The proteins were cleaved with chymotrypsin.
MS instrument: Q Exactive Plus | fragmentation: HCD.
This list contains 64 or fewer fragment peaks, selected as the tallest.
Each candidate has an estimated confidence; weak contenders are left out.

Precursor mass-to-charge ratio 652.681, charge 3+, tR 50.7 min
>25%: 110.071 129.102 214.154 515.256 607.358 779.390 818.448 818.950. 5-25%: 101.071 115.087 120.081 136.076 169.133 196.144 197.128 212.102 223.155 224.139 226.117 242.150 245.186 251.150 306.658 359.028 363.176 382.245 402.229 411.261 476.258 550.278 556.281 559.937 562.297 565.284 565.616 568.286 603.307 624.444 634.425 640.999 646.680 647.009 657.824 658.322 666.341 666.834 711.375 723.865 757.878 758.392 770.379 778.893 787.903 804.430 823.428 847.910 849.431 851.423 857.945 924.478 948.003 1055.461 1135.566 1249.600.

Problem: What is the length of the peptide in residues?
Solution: 17 residues in total.

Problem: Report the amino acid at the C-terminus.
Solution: Leucine or isoleucine, L/I.

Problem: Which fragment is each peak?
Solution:
y2 +LL	245.186
y3 +H	382.245
y5 +PQ	607.358
y7 +SE	823.428
y8 +T	924.478
y10 +PN	1135.566
y10^2	568.286
y11 +N	1249.600
y13^2 +HK	757.878
y15^2 +SI	857.945
b2 +QL	242.150
b13^2	723.865
b14^2 +Q	787.903
y15-NH3^2	849.431
b2-H2O	224.139
b5-NH3	562.297
b7-NH3	804.430
b7-H2O^2	402.229
b12-H2O^2	666.341
b12-NH3^2	666.834
b14-H2O^2	778.893
b14-NH3^2	779.390
b15-NH3^2	847.910
a1	101.071
a2	214.154
p-H2O^3	646.680
p-NH3^3	647.009
int(NP)	212.102
int(IH-CO)	223.155
int(PQ)	226.117
int(IH)	251.150
int(PQH)	363.176
int(PQHL)	476.258
H immonium	110.071

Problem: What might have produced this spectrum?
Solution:
1. QLSIHKNPNTSEPQHLL	99%

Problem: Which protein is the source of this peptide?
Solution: Sodium/potassium-transporting ATPase subunit alpha-1 (ATP1A1, P05023), residues 489 to 505.

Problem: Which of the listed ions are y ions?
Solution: y2, y3, y5, y7, y8, y10, y11, y13 and y15.

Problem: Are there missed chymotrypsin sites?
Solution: The chain stayed uncut after L2 and L16, which makes 2.

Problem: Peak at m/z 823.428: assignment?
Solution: The ion y7 gives the peak at m/z 823.428; it corresponds to the last 7 residues (SEPQHLL), charge 1+.